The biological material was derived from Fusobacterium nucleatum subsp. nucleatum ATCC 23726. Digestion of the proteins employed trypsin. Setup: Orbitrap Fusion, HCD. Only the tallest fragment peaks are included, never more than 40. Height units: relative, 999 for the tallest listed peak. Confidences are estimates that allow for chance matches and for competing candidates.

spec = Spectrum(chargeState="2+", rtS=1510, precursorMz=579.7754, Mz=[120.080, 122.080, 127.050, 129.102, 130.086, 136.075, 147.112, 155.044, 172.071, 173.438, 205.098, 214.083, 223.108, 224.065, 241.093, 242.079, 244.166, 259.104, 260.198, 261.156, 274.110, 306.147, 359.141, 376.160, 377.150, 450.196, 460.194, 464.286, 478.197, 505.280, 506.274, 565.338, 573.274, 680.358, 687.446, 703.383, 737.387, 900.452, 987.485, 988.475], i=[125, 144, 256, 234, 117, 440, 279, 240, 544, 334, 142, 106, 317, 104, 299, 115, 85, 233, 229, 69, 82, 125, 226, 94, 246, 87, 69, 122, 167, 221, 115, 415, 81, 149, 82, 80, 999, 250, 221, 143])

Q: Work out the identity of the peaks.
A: y1 at 147.112; y2 at 260.198; y4 at 464.286; y5 at 565.338; y6 at 680.358; y7 at 737.387; y8 at 900.452; y9 at 987.485; b2 at 172.071; b3 at 259.104; y1-18 at 129.102; y1-17 at 130.086; b2-17 at 155.044; b3-18 at 241.093; b3-17 at 242.079; internal GF at 205.098; internal TGF at 306.147; immonium F at 120.080; immonium Y at 136.075

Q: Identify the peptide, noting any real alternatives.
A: GNSYGDTGFIK
How sure: confident
Runners-up: -

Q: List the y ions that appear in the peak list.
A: y1, y2, y4, y5, y6, y7, y8 and y9.

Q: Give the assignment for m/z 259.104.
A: The ion at m/z 259.104 is b3, corresponding to the first 3 residues (GNS), charge 1+.

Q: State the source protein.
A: YARHG domain-containing protein (HMPREF0397_1238, D5RDF3), residues 315 to 325.